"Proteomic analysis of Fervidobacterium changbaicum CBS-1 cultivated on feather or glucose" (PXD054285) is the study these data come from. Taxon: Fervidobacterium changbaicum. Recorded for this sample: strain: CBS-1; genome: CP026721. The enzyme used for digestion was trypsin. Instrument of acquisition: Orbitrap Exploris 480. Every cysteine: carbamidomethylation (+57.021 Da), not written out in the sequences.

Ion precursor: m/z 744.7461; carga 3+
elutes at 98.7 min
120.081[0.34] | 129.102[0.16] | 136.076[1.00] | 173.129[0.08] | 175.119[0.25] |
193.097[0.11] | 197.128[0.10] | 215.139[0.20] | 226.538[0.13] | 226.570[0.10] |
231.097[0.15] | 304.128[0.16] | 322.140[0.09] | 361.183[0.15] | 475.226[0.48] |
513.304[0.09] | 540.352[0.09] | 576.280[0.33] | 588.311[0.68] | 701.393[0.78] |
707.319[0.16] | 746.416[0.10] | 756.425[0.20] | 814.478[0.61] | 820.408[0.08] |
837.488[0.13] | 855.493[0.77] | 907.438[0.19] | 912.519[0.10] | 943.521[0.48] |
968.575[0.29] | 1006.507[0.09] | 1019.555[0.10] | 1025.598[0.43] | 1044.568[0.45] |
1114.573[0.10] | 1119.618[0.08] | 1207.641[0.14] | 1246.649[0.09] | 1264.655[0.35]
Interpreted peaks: 136.08 = immonium Y; 175.12 = y1; 231.10 = internal-TE; 304.13 = internal-GYT-H2O; 322.14 = internal-GYT; 361.18 = y3; 475.23 = y4; 513.30 = b11^2; 540.35 = b6; 588.31 = y5; 701.39 = y6; 756.43 = b8; 814.48 = y7; 837.49 = b9-H2O; 855.49 = b9; 943.52 = y8; 968.58 = b10; 1025.60 = b11; 1044.57 = y9; 1207.64 = y10; 1246.65 = y11-H2O; 1264.66 = y11
What it could be:
  LGGAKLDTVIGYTEILLNGER, 99%
Modifications: none; Molecular formula: C99H166N26O32; Bonds covered: 13 of 20; Precursor neutral mass: 2231.216 Da; Order taken from the database: L1-L6, D7-T8, G19-E20